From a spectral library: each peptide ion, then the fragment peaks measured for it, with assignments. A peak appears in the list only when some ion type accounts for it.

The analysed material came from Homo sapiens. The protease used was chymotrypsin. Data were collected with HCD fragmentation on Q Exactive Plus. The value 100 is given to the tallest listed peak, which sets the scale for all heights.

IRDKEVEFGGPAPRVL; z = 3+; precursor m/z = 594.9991
102.055	10 [immonium E]
120.081	48 [immonium F]
127.086	4 [b2-NH3²⁺]
132.102	5 [y1]
141.102	8 [internal PA-CO]
155.081	7 [internal GP]
169.097	9 [internal PA]
201.123	7 [internal EV-CO]
205.097	6 [internal FG]
226.118	4 [internal GPA]
229.118	8 [internal EV]
253.165	5 [b2-NH3]
270.193	3 [b2]
312.675	9 [b5-H2O²⁺]
321.681	7 [b5²⁺]
326.709	35 [y6²⁺]
355.220	7 [y7²⁺]
371.215	9 [b6²⁺]
385.218	4 [b3]
426.733	3 [b7-H2O²⁺]
435.736	14 [b7²⁺]
467.296	4 [y4-NH3]
484.323	51 [y4]
509.270	14 [b8²⁺]
513.312	6 [b4]
537.781	5 [b9²⁺]
555.361	18 [y5]
557.291	5 [b10-H2O²⁺]
566.295	7 [b10²⁺]
588.998	8 [prec-H2O³⁺]
624.347	7 [b5-H2O]
642.355	17 [b5]
652.414	60 [y6]
709.434	43 [y7]
741.424	10 [b6]
766.455	100 [y8]
842.468	4 [a7]
870.467	25 [b7]
913.523	40 [y9]
989.536	3 [a8]
1017.533	4 [b8]
1024.550	3 [y10-H2O]
1042.567	9 [y10]
1074.557	9 [b9]
1103.576	4 [a10]
1131.574	13 [b10]
Confidence in the match: very strong

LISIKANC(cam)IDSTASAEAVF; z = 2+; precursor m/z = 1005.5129
120.081	36 [immonium F]
166.086	34 [y1]
199.180	100 [a2]
227.175	66 [b2]
265.154	53 [y2]
272.123	52 [internal AEA]
288.118	52 [internal SAE]
296.196	33 [b3-H2O]
300.154	19 [internal EAV]
314.208	33 [b3]
359.156	63 [internal ASAE]
371.193	16 [internal AEAV]
409.281	31 [b4-H2O]
555.386	11 [b5]
564.806	30 [b10²⁺]
608.320	15 [b11²⁺]
626.424	29 [b6]
649.841	47 [b12-H2O²⁺]
658.846	14 [b12²⁺]
685.360	43 [b13-H2O²⁺]
694.364	13 [b13²⁺]
728.875	62 [b14-H2O²⁺]
737.878	32 [b14²⁺]
740.468	22 [b7]
764.393	36 [b15-H2O²⁺]
773.396	13 [b15²⁺]
828.914	21 [b16-H2O²⁺]
837.919	28 [b16²⁺]
900.500	22 [b8]
1013.581	36 [b9]
1128.607	50 [b10]
1197.617	12 [b11-H2O]
1215.640	23 [b11]
1316.685	20 [b12]
1369.716	11 [b13-H2O]
1387.726	30 [b13]
1474.750	16 [b14]
Confidence in the match: very strong

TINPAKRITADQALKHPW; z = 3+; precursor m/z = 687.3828
101.071	6 [immonium Q]
110.071	19 [immonium H]
159.092	6 [immonium W]
169.098	6 [internal PA]
187.144	98 [a2]
200.139	3 [internal AK]
205.097	12 [y1]
215.139	32 [b2]
228.135	4 [internal IN]
235.119	6 [internal HP]
302.149	100 [y2]
329.180	11 [b3]
421.197	9 [y3-H2O]
439.208	11 [y3]
577.995	7 [y15³⁺]
616.008	24 [y16³⁺]
680.395	3 [y5]
681.707	6 [prec-NH3³⁺]
690.878	3 [b13²⁺]
751.430	3 [y6]
764.431	31 [b7-NH3]
811.475	4 [b15²⁺]
811.973	5 [b15²⁺ isotope]
817.955	6 [y14²⁺]
862.467	6 [y7-NH3]
866.486	37 [y15²⁺]
866.985	47 [y15²⁺ isotope]
870.995	56 [b16-H2O²⁺]
880.001	4 [b16²⁺]
914.994	6 [y16-NH3²⁺]
923.505	31 [y16²⁺]
1181.648	3 [b11]
1493.839	3 [b14]
Confidence in the match: very strong

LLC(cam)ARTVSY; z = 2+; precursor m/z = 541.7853
112.087	4 [immonium R-NH3]
133.043	15 [immonium C(cam)]
136.075	44 [immonium Y]
182.081	58 [y1]
199.180	65 [a2]
227.174	16 [b2]
269.112	22 [y2]
387.207	3 [b3]
532.778	20 [prec-H2O²⁺]
696.366	26 [y6]
715.384	8 [b6]
786.465	9 [a7]
814.459	11 [b7]
856.396	100 [y7]
969.480	15 [y8]
Confidence in the match: very strong

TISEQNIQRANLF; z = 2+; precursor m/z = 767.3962
101.071	16 [immonium Q]
102.055	9 [immonium E]
120.081	29 [immonium F]
166.086	21 [y1]
187.144	100 [a2]
215.139	30 [b2]
279.170	12 [y2]
302.171	8 [b3]
541.264	7 [b5-H2O]
607.817	21 [y10-H2O²⁺]
620.348	13 [y5]
684.868	6 [b12²⁺]
731.385	10 [y6-NH3]
748.408	24 [y6]
758.397	23 [prec-H2O²⁺]
758.884	26 [prec-NH3²⁺]
844.460	7 [y7-NH3]
861.479	13 [y7]
975.527	16 [y8]
1070.549	7 [b9]
1103.587	13 [y9]
1141.601	12 [b10]
1232.641	6 [y10]
1255.628	10 [b11]
1302.646	7 [y11-NH3]
1319.666	35 [y11]
Confidence in the match: strong

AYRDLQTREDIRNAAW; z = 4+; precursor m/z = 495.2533
101.071	3 [immonium Q]
102.055	3 [immonium E]
136.076	13 [immonium Y]
159.092	67 [immonium W]
187.087	10 [y1-H2O]
205.097	45 [y1]
207.113	7 [a2]
276.135	4 [y2]
384.238	3 [internal IRN]
455.270	7 [internal IRNA]
506.234	16 [b4]
506.598	11 [b12³⁺]
544.613	48 [b13³⁺]
568.293	76 [b14³⁺]
591.971	100 [b15³⁺]
616.308	6 [y10²⁺]
617.316	15 [y5]
619.320	3 [b5]
624.802	67 [b10²⁺]
636.322	4 [y15³⁺]
750.882	3 [b12-NH3²⁺]
807.904	9 [b13-NH3²⁺]
843.415	6 [b14-NH3²⁺]
851.937	5 [b14²⁺]
Confidence in the match: very strong